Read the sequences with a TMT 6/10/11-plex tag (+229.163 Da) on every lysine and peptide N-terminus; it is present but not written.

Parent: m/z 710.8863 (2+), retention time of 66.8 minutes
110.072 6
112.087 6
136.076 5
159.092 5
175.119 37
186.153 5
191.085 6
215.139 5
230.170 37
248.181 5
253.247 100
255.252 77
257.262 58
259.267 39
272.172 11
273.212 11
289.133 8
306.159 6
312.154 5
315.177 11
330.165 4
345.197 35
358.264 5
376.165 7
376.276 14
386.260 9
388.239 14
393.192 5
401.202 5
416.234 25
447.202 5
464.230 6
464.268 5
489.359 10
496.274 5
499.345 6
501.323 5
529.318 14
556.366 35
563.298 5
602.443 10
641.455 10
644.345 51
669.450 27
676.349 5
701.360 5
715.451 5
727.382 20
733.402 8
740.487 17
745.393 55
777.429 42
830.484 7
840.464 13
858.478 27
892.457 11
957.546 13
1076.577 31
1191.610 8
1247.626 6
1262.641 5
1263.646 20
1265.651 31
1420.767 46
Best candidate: DAIDTIVASMR (confidence 0.99)
Molecular formula: C57[13C]4H106N15[15N]O20S; Intensity explained: 48%; Backbone bonds with an ion: 10 of 10; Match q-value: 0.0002; Organism: Pisum sativum; Neutral mass: 1419.758 Da; Order not shown by the fragments: none
Assignments:
110.072 6 n/a
112.087 6 imm(R-NH3)
136.076 5 n/a
159.092 5 n/a
175.119 37 y1
186.153 5 n/a
191.085 6 n/a
215.139 5 n/a
230.170 37 tag ion
248.181 5 n/a
253.247 100 n/a
255.252 77 n/a
257.262 58 n/a
259.267 39 n/a
272.172 11 n/a
273.212 11 n/a
289.133 8 y2-NH3
306.159 6 y2
312.154 5 internal IDT-H2O
315.177 11 n/a
330.165 4 internal IDT
345.197 35 b1
358.264 5 n/a
376.165 7 y3-NH3
376.276 14 n/a
386.260 9 n/a
388.239 14 a2
393.192 5 y3
401.202 5 internal AIDT
416.234 25 b2
447.202 5 y4-NH3
464.230 6 y4
464.268 5 n/a
489.359 10 n/a
496.274 5 n/a
499.345 6 n/a
501.323 5 a3
529.318 14 b3
556.366 35 n/a
563.298 5 y5
602.443 10 n/a
641.455 10 n/a
644.345 51 b4
669.450 27 n/a
676.349 5 n/a
701.360 5 n/a
715.451 5 n/a
727.382 20 b5-H2O
733.402 8 n/a
740.487 17 n/a
745.393 55 b5
777.429 42 y7
830.484 7 a6
840.464 13 b6-H2O
858.478 27 b6
892.457 11 y8
957.546 13 b7
1076.577 31 y10
1191.610 8 n/a
1247.626 6 n/a
1262.641 5 n/a
1263.646 20 n/a
1265.651 31 n/a
1420.767 46 prec

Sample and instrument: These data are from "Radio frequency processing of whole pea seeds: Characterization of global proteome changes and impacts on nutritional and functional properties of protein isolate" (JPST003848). The sample analysed here came from Lathyrus oleraceus subsp. oleraceus. Sample details: material: seed protein isolate. enzyme=trypsin. The spectra were recorded on Q Exactive.